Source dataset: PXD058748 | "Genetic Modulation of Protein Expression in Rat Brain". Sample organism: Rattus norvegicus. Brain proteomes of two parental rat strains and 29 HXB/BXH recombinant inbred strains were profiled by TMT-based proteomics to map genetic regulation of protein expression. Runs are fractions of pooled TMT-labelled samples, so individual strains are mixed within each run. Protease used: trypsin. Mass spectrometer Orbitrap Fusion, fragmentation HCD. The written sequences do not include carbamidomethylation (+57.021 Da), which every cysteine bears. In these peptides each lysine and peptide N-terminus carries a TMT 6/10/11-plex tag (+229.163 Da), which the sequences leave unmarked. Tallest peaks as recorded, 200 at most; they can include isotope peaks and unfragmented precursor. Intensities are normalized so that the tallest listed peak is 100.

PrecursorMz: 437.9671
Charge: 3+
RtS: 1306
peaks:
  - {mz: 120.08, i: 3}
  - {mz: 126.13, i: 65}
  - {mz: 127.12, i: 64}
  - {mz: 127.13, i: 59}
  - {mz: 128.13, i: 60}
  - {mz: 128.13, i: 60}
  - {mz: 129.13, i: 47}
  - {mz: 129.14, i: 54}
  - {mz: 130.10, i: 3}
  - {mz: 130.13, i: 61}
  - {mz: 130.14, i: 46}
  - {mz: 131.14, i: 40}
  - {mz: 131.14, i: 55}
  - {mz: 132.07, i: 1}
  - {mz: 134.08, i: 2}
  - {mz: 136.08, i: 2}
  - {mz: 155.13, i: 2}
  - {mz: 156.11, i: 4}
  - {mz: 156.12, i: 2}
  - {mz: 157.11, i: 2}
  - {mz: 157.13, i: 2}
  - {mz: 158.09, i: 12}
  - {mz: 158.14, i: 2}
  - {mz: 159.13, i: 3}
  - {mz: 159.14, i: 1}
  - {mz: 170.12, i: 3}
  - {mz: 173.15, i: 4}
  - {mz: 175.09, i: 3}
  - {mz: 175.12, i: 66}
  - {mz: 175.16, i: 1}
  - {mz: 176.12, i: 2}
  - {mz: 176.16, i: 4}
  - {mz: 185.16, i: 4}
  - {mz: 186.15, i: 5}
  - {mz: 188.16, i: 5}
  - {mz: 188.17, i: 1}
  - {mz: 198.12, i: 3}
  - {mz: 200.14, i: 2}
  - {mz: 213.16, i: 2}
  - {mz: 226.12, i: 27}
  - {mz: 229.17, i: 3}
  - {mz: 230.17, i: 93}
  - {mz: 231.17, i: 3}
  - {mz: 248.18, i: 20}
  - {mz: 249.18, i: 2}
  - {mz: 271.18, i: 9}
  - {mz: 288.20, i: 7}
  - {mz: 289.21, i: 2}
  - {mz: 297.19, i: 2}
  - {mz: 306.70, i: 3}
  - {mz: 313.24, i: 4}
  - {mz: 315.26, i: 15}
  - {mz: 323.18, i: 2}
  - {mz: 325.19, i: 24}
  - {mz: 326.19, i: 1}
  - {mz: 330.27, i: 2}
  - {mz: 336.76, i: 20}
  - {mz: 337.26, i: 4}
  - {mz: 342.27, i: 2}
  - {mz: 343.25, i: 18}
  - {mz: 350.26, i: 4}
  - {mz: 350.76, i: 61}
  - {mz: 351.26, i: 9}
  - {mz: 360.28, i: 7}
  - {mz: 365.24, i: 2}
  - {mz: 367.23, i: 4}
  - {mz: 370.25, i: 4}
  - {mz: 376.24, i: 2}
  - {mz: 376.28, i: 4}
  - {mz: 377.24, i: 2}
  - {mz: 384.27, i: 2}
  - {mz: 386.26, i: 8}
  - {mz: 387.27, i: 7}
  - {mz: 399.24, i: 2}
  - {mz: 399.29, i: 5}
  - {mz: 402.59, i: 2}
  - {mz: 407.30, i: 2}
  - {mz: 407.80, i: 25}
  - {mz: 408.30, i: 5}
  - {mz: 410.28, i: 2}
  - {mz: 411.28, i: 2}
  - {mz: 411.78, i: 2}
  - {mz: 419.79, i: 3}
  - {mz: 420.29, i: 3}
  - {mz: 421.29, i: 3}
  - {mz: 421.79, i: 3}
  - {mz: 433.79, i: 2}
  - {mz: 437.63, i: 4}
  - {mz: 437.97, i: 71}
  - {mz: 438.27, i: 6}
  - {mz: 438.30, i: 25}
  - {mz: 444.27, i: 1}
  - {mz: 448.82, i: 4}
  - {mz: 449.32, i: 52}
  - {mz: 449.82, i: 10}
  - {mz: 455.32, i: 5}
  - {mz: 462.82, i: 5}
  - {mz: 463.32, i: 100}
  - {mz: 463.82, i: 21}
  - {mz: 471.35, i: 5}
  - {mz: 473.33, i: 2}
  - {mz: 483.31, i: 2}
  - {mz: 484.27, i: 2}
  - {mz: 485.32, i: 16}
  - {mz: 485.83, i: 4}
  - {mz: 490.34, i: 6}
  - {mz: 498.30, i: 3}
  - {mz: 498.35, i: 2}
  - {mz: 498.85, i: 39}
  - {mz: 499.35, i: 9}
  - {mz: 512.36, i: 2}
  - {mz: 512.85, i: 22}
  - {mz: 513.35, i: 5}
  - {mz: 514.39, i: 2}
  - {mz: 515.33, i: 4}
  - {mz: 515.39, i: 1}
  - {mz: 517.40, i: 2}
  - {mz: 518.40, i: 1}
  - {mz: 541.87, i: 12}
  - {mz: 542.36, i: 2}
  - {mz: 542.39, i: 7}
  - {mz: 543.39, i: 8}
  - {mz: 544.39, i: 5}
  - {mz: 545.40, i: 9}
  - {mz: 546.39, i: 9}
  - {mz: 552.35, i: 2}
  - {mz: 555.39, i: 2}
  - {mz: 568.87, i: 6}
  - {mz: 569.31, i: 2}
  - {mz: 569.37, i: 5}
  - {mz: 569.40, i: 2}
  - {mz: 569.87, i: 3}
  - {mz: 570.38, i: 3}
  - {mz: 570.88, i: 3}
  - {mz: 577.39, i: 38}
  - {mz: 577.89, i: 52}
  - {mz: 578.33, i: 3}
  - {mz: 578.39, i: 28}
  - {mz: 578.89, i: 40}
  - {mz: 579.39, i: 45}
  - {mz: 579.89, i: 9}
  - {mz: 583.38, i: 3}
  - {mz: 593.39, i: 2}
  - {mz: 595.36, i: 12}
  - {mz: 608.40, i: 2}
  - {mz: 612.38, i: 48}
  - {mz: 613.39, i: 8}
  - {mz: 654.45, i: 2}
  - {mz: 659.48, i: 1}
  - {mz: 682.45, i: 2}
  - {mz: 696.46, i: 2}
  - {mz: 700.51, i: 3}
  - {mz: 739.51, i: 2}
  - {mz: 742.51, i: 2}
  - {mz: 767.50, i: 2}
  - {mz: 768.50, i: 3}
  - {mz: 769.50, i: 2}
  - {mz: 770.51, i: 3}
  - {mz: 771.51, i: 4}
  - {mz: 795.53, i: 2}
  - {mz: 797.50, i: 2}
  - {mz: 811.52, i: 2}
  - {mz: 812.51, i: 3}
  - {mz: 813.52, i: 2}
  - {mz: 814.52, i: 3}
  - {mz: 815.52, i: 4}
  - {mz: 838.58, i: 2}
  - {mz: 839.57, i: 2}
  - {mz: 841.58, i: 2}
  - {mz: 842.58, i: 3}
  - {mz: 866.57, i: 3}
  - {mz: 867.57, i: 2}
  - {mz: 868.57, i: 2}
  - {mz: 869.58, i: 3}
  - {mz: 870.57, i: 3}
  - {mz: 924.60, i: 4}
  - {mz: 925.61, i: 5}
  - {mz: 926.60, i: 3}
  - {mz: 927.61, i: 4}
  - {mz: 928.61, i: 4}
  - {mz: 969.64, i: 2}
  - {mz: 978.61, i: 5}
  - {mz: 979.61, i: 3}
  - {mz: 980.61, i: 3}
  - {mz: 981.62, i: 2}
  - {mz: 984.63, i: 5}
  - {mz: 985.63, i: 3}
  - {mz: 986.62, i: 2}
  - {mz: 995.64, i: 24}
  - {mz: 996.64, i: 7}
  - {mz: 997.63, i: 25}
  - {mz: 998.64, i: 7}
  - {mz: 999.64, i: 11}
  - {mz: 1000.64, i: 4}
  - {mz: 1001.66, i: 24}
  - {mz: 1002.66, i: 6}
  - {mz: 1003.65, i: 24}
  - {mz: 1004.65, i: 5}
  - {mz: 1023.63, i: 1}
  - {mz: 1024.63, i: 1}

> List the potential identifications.
LKPQVIR
Confidence: high
Not ruled out: none close

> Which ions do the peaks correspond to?
463.32,b4^2
230.17,tag ion
437.97,precursor^3
175.12,y1
126.13,tag reporter
127.12,tag reporter
130.13,tag reporter
350.76,b2^2
128.13,tag reporter
128.13,tag reporter
127.13,tag reporter
131.14,tag reporter
129.14,tag reporter
612.38,y5
129.13,tag reporter
130.14,tag reporter
131.14,tag reporter
438.30,precursor^3 isotope
325.19,int. PQV
512.85,b5^2
463.82,b4^2 isotope
343.25,b1
485.32,y6^2
315.26,a1
595.36,y5-17
158.09,y1-17
271.18,y2-17
351.26,b2^2 isotope
613.39,y5 isotope
387.27,y3
288.20,y2
438.27,int. PQVI
513.35,b5^2 isotope
399.29,b3^2
485.83,y6^2 isotope
515.33,y4
370.25,y3-17
583.38,int. KPQ
498.30,y4-17
700.51,b2
231.17,tag ion isotope
306.70,y5^2
569.40,b6^2
157.11,y1-18
176.12,y1 isotope
682.45,int. KPQV
289.21,y2 isotope
969.64,y6
326.19,int. PQV isotope

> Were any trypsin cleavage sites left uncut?
No missed sites.

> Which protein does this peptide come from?
Inactive rhomboid protein 1 (Rhbdf1, Q499S9), residues 116 to 122.